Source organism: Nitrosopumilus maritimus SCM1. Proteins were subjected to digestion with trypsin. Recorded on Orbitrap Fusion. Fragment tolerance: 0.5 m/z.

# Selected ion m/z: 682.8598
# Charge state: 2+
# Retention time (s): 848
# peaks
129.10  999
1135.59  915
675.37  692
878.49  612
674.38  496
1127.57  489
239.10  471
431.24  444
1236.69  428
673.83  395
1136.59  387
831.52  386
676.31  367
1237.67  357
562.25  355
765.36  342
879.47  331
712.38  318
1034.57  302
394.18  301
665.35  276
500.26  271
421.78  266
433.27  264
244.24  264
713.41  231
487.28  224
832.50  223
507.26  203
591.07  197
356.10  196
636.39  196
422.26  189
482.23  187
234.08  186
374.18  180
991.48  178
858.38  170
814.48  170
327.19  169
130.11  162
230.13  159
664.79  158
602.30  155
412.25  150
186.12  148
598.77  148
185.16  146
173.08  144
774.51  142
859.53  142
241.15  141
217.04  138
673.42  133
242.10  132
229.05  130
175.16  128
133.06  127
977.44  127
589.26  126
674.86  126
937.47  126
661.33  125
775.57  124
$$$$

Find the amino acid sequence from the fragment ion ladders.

Neutral precursor mass: 1363.705 Da, from m/z 682.8598 at charge 2+.

The y series goes from the C-terminus, and its starting value is water plus a proton (19.018):
y2 234.08: +215.06 = perhaps K/Q + S, or N + T (order unknown)
y3 394.18: +160.10 = C(+57.02)
y4 507.26: +113.08 = L/I
y5 636.39: +129.13 = E
y6 765.36: +128.97 = E
y7 878.49: +113.13 = L/I
y8 977.44: +98.95 = V
y9 1034.57: +57.13 = G
y10 1135.59: +101.02 = T
y11 1236.69: +101.10 = T
Difference between MH+ and the last y ion: 128.02 = K/Q

b series | from N-terminus | start H+ (1.007):
b2 230.13: +229.12 = perhaps D + N, or K/Q + T (order unknown)
b(n) 487.28: +257.15 = perhaps A + W, or C(+57.02) + P, or E + K/Q, or R + T (order unknown)
b(n) 858.38: +371.10 = a stretch that the mass alone does not identify

Putting the steps together: (K/Q)TTGVLEELC[Carbamidomethyl]<215.06>. This is not a full sequence. L is written for L/I.

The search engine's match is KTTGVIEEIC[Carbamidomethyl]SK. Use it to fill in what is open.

215.06: SK, 215.127 by calculation
The whole peptide comes to 1363.702 Da, against 1363.705 measured.

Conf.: 99%
Assignments:
129.10 y1-H2O+
230.13 b2+
234.08 y2+
394.18 y3+
487.28 b5+
507.26 y4+
636.39 y5+
673.83 prec-H2O++
712.38 b7-NH3+
765.36 y6+
858.38 b8+
878.49 y7+
879.47 y7+ iso1
977.44 y8+
1034.57 y9+
1135.59 y10+
1136.59 y10+ iso1
1236.69 y11+
1237.67 y11+ iso1